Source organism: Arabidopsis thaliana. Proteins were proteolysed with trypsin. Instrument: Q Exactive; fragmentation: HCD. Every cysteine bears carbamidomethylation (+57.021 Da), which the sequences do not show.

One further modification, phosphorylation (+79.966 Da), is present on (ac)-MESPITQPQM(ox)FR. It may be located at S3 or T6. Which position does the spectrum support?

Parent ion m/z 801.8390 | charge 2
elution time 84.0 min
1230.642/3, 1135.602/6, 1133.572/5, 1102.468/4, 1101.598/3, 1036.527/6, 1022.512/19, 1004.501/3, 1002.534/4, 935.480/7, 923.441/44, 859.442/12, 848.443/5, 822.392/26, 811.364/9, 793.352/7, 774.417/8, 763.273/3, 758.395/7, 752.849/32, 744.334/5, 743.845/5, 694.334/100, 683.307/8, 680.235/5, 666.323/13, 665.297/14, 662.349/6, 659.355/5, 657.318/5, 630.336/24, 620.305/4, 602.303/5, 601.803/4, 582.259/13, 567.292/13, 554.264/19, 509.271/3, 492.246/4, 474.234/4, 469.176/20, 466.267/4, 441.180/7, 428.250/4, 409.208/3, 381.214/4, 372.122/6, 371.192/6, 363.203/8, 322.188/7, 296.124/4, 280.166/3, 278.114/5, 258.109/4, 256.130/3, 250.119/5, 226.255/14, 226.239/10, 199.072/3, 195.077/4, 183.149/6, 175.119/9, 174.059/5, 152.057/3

Putting the modification on S3 matches y(9)++ at 567.292, y(7) at 923.441 and y(8) at 1036.527; putting it on T6 does not. The location is S3: (ac)-MES(ph)PITQPQM(ox)FR.

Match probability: 0.99
Annotated peaks:
b(1) 174.059
y(1) 175.119
y(2) 322.188
b(3)-H3PO4 372.122
b(4)-H3PO4 469.176
y(9)++ 567.292
b(5)-H3PO4 582.259
y(10)-H3PO4++ 601.803
y(10)-H3PO4++ M+1 602.303
y(5)-CH4SO 630.336
y(11)-H3PO4++ 666.323
b(5) 680.235
b(6)-H3PO4 683.307
y(5) 694.334
parent-H3PO4++ 752.849
y(6)-CH4SO 758.395
b(6)-H2O 763.273
b(7)-H3PO4 811.364
y(6) 822.392
y(7)-CH4SO 859.442
y(7) 923.441
y(8) 1036.527
y(9) 1133.572